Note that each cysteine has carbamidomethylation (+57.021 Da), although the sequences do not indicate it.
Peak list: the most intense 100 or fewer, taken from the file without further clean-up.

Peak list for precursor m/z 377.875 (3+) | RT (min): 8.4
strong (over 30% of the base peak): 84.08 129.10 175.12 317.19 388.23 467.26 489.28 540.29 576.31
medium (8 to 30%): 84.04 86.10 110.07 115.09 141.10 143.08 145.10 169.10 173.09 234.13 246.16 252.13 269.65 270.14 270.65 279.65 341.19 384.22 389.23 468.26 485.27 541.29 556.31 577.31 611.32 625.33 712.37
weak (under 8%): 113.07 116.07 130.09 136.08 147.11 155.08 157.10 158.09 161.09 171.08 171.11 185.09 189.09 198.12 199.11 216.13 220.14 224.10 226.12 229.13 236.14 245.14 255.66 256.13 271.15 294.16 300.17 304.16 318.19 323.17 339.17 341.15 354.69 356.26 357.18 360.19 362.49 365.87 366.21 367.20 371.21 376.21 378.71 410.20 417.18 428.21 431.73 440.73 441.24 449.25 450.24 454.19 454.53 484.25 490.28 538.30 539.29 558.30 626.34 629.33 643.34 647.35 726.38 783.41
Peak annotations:
| m/z | ion |
|---|---|
| 388.23 | y4 |
| 84.08 | imm K-NH3 |
| 317.19 | y3 |
| 489.28 | y5 |
| 576.31 | y6 |
| 467.26 | b5-H2O |
| 175.12 | y1 |
| 246.16 | y2 |
| 270.14 | b6-NH3^2 |
| 485.27 | b5 |
| 234.13 | b5-H2O^2 |
| 384.22 | b4 |
| 169.10 | int. PA |
| 556.31 | b6 |
| 389.23 | y4 isotope |
| 279.65 | y6-H2O^2 |
| 625.33 | b7-H2O |
| 173.09 | int. AT |
| 143.08 | int. AA |
| 141.10 | int. PA-CO |
| 145.10 | int. AT-CO |
| 468.26 | b5-H2O isotope |
| 269.65 | b6-H2O^2 |
| 577.31 | y6 isotope |
| 115.09 | int. AA-CO |
| 189.09 | int. ST |
| 490.28 | y5 isotope |
| 158.09 | y1-NH3 |
| 229.13 | y2-NH3 |
| 538.30 | b6-H2O |
| 161.09 | int. ST-CO |
| 236.14 | y5-H2O^2 |
| 157.10 | b3^2 |
| 171.08 | int. ST-H2O |
| 318.19 | y3 isotope |
| 185.09 | int. SP |
| 216.13 | b2 |
| 428.21 | int. PATAS |
| 726.38 | b8-H2O |
| 300.17 | y3-NH3 |
| 647.35 | y7 |
| 245.14 | y5^2 |
| 198.12 | b2-H2O |
| 558.30 | y6-H2O |
| 367.20 | b4-NH3 |
| 357.18 | int. SPAT |
| 256.13 | int. SPA |
| 643.34 | b7 |
| 155.08 | int. AT-H2O |
| 629.33 | y7-H2O |
| 366.21 | b4-H2O |
| 371.21 | y4-NH3 |
| 626.34 | b7-H2O isotope |
| 199.11 | b2-NH3 |
Candidates, best first:
  KSPATASTAAAR, 99%
PTMs: none
Chemical formula: C46H82N16O17
Calculated mass: 1130.6044 Da
Bonds covered: 10 of 11
Observed mass: 1130.603 Da

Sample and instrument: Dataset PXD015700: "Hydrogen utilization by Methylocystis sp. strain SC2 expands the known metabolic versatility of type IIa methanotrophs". Source species: Methylocystis hydrogenophila. Experimental condition: strain: SC2; material: cells. Proteins were proteolysed with trypsin. Spectra from Q Exactive.